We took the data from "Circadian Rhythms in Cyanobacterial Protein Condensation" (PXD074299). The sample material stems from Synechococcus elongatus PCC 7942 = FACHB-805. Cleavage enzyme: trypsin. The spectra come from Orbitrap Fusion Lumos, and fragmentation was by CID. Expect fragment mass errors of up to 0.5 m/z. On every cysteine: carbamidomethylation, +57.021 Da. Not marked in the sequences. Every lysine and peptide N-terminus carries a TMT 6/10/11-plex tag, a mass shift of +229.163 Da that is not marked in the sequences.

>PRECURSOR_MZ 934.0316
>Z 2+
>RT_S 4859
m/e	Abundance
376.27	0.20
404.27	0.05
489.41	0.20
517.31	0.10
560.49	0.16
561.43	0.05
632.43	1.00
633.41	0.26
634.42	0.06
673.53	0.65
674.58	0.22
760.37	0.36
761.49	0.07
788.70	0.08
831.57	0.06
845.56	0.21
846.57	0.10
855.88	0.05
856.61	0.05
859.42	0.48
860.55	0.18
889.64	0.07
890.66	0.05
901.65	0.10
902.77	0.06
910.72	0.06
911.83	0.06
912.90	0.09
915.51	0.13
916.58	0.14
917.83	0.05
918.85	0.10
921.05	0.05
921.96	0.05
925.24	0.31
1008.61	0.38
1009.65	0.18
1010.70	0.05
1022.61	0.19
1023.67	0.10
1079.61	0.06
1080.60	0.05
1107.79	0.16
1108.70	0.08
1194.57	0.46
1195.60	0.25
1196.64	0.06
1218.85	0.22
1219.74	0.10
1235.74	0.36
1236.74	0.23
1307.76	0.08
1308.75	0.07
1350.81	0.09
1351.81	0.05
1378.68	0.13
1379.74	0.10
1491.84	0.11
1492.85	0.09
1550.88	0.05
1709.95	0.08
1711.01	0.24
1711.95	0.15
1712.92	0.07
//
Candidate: SSLDQVYGDLALK (confidence 0.99)
Modifications: only the fixed ones
Precursor mass error: -1.0 ppm
Explained intensity: 78%
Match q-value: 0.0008
Protein match: Photosystem II extrinsic protein O (psbO, P11472)
Observed mass: 1866.049 Da
Order taken from the database: none
Fragment annotation: y(1) or a(2) 376.27, b(2) 404.27, y(2) 489.41, b(3) 517.31, y(3) 560.49, y(3) isotope 561.43, b(4) 632.43, b(4) isotope 633.41, y(4) 673.53, y(4) isotope 674.58, b(5) 760.37, b(5) isotope 761.49, y(5) 788.70, a(6) 831.57, y(6) 845.56, y(6) isotope 846.57, b(6) 859.42, b(6) isotope 860.55, precursor-H2O++ 925.24, y(7) 1008.61, y(7) isotope 1009.65, b(7) 1022.61, b(7) isotope 1023.67, b(8) 1079.61, y(8) 1107.79, y(8) isotope 1108.70, b(9) 1194.57, b(9) isotope 1195.60, y(9) 1235.74, y(9) isotope 1236.74, b(10) 1307.76, b(10) isotope 1308.75, y(10) 1350.81, y(10) isotope 1351.81, b(11) 1378.68, b(11) isotope 1379.74, b(12) 1491.84, b(12) isotope 1492.85, y(12) 1550.88